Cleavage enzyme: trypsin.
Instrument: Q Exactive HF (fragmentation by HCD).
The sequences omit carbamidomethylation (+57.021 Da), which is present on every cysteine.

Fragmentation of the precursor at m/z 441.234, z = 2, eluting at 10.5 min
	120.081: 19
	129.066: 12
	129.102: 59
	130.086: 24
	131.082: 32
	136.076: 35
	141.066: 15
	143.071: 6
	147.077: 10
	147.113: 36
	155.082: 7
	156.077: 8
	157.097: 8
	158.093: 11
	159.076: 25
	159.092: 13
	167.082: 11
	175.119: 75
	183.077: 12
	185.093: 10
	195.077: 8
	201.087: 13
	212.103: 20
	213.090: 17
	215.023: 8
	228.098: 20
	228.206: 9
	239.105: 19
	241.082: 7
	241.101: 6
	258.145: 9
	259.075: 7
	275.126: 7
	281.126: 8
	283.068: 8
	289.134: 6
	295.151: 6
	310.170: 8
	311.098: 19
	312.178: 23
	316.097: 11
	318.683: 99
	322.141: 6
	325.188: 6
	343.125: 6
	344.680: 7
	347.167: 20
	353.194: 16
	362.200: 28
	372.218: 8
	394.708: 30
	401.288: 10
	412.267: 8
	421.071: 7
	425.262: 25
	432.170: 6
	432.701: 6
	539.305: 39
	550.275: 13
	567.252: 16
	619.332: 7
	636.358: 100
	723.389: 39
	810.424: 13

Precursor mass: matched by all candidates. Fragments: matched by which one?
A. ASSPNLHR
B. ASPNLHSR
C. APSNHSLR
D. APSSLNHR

Option A. How many b and y ions match? 10 for A, 5 for B, 2 for C and 4 for D.

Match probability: 99%
Annotated peaks:
- 636.358: y5
- 318.683: y5(2+)
- 175.119: y1
- 723.389: y6
- 539.305: y4
- 131.082: a2
- 362.200: y6(2+)
- 159.076: b2
- 425.262: y3
- 312.178: y2
- 228.098: b3-H2O
- 212.103: PN internal
- 353.194: y6-H2O(2+)
- 141.066: b2-H2O
- 810.424: y7
- 158.093: y1-NH3
- 167.082: SP-H2O internal
- 185.093: SP internal
- 157.097: SP-CO internal
- 310.170: y5-NH3(2+)
- 619.332: y5-NH3
- 295.151: y2-NH3
- 325.188: PNL internal